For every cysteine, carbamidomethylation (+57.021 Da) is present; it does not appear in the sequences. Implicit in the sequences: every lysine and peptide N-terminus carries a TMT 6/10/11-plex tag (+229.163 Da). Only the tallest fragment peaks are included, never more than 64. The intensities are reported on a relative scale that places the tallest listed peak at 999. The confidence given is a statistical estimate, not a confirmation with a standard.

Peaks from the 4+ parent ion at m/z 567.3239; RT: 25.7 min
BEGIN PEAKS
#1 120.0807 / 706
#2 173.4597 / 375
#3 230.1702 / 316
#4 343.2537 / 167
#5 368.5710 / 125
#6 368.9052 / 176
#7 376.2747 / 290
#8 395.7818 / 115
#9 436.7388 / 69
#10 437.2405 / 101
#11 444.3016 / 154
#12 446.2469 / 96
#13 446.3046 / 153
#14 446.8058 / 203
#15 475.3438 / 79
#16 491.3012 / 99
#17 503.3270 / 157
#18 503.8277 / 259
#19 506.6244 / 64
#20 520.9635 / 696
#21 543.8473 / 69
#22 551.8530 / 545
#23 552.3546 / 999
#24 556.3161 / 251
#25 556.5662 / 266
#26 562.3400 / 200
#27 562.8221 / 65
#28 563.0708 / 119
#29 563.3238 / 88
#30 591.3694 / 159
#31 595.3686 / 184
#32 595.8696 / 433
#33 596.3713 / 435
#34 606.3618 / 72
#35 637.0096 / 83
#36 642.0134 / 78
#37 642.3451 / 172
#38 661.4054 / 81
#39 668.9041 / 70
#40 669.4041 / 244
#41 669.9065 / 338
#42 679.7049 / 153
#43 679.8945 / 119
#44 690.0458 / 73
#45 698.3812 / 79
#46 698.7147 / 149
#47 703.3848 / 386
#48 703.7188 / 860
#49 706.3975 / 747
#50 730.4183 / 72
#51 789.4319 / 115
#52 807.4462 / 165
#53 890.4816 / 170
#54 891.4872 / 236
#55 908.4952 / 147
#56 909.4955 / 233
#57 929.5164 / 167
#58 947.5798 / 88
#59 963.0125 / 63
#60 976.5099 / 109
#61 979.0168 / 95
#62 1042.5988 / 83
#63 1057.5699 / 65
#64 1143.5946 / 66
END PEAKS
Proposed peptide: not identified

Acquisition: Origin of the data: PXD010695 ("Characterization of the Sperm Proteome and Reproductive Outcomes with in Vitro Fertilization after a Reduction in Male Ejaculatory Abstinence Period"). The sample derives from Homo sapiens. The protease here was trypsin. Which instrument and fragmentation? Orbitrap Fusion and HCD.